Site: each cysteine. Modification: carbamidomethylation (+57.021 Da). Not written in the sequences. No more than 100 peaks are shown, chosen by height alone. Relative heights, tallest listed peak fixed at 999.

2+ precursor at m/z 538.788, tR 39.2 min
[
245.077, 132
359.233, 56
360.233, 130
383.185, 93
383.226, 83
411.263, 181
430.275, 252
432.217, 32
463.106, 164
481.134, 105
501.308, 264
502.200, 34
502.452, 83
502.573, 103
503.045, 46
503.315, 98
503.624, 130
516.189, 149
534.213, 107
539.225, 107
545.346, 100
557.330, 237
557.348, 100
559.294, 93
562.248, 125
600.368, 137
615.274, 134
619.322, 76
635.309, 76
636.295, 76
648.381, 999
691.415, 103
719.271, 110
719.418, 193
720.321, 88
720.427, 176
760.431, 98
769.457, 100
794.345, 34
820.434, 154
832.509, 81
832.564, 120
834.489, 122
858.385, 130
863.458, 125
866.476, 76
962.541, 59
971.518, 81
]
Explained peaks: 359.233: y3 +ALR, 430.275: y4 +A, 501.308: y5 +A, 648.381: y6 +F, 719.418: y7 +A, 832.509: y8 +L, 245.077: b2 +ED, 720.427: y7 isotope
Candidate peptides:
- EDLAFAAALR (0.99)
Mods: none | Chemical formula: C48H77N13O15 | Backbone bonds with an ion: 6 of 9 | From protein: AtzE family amidohydrolase (CCNA_02696, A0A0H3CAH9) | Protein positions: 439-448 | Species: Caulobacter vibrioides | Neutral mass: 1075.561 Da

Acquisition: Sample source (organism): Caulobacter vibrioides NA1000. The sample: strain: NA1000; medium: PYE. The proteins had been digested by trypsin. Instrument | timsTOF Pro.